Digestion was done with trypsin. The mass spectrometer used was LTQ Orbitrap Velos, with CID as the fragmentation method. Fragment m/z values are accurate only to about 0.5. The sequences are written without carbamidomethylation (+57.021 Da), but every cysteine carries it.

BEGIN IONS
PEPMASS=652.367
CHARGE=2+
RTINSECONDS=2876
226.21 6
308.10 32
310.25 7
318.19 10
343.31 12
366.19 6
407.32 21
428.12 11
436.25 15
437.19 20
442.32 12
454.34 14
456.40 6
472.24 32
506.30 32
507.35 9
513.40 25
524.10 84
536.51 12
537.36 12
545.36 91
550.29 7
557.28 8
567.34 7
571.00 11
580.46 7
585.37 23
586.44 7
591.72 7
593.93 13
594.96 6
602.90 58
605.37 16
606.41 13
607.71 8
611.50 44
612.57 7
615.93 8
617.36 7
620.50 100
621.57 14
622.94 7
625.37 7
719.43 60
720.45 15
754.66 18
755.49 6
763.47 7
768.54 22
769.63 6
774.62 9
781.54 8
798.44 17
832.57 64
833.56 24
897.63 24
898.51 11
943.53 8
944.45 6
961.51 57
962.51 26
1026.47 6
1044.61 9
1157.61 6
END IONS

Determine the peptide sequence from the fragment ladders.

Charge 2+ and m/z 652.367 put the neutral mass of the precursor at 1302.719 Da.

y series, C-terminal residue first, counted from water plus a proton (19.018):
y(n) 407.32: +388.30 = a gap, not read here
y(n) 506.30: +98.98 = V
y(n) 605.37: +99.07 = V
y(n) 719.43: +114.06 = N
y(n) 832.57: +113.14 = L/I
y(n) 961.51: +128.94 = E
Last y ion to whole peptide (MH+): 342.22 = a gap that fits R + W (order open)

b ladder (N-terminus first), start = proton (1.007):
b(n) 343.31: +342.30 = a gap that fits R + W (order open)
b(n) 472.24: +128.93 = E
b(n) 585.37: +113.13 = L/I
b(n) 798.44: +213.07 = a gap that fits G + R, or N + V (order open)
b(n) 897.63: +99.19 = V
b(n) 1044.61: +146.98 = maybe F, or M(+15.99)
b(n) 1157.61: +113.00 = L/I
Last b ion to MH+ minus water: 128.11 = K/Q

These singly charged ions give only part of the sequence: [342.30 Da]ELNVV[146.98 Da]L(K/Q). Read L as L or I.

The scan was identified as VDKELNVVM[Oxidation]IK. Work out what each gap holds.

- VDK: calculated 342.190, observed 342.30
- M[Oxidation]: calculated 147.035, observed 146.98
Total: 1302.722 Da calculated, 1302.719 Da from the precursor.

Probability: 99%
Assigned peaks: b3+ = 343.31, y3+ = 407.32, b4-H2O+ = 454.34, b4+ = 472.24, y4+ = 506.30, y4+ isotope = 507.35, y9-H2O++ = 536.51, y9++ = 545.36, a5+ = 557.28, b5-H2O+ = 567.34, b5+ = 585.37, b5+ isotope = 586.44, y10-H2O++ = 593.93, y10++ = 602.90, y5+ = 605.37, y6+ = 719.43, y6+ isotope = 720.45, b7+ = 798.44, y7+ = 832.57, y7+ isotope = 833.56, b8+ = 897.63, b8+ isotope = 898.51, y8-H2O+ = 943.53, y8+ = 961.51, y8+ isotope = 962.51, b9-H2O+ = 1026.47, b9+ = 1044.61, b10+ = 1157.61